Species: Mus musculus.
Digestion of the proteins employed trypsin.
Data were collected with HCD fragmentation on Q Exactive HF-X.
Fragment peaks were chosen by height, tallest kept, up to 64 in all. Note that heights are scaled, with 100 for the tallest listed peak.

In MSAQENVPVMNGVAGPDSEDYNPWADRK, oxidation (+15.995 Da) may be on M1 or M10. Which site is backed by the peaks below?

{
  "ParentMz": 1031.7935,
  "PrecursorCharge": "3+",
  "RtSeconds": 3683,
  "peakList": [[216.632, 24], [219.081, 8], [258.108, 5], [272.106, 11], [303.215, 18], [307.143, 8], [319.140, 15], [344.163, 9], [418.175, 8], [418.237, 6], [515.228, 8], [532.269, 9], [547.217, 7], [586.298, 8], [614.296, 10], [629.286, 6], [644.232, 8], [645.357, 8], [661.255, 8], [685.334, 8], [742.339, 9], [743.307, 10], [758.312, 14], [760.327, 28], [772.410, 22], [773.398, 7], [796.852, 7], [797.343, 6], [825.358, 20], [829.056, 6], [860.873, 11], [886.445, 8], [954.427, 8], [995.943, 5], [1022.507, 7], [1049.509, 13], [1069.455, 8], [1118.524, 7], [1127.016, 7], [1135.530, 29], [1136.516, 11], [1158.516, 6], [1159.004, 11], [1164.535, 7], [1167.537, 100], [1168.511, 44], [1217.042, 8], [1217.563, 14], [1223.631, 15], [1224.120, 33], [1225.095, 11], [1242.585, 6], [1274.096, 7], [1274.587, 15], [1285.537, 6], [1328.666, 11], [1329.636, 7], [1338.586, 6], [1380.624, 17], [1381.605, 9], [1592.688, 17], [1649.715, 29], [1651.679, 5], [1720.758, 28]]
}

The assignment to M10 agrees with b7 at 760.327, y19 2+ at 1069.455 and y21 2+ at 1167.537, while the assignment to M1 does not. The modification resides on M10; written in full, MSAQENVPVM[Oxidation]NGVAGPDSEDYNPWADRK.

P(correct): 99%
Peak labels:
ion	m/z
y21 2+	1167.537
y14	1649.715
y21-CH4SO 2+	1135.530
y15	1720.758
b7	760.327
y6	772.410
y14 2+	825.358
y2	303.215
y11	1380.624
y13	1592.688
y23 2+ isotope	1274.587
y8	1049.509
y15 2+	860.873
y21-NH3 2+	1159.004
b3-H2O	272.106
int(PVM[Oxidation]NGV)	614.296
b7-NH3	743.307
int(PVM[Oxidation])	344.163
y19 2+	1069.455
y22 2+	1217.042
b6	661.255
b6-NH3	644.232
y7	886.445
b4	418.175
b2	219.081
int(PVM[Oxidation]NG)	515.228
b5	547.217
y13 2+	796.852
y9	1164.535
y23 2+	1274.096
y24 2+	1338.586
y3	418.237
y21-H2O 2+	1158.516
y18 2+	995.943
int(QE)	258.108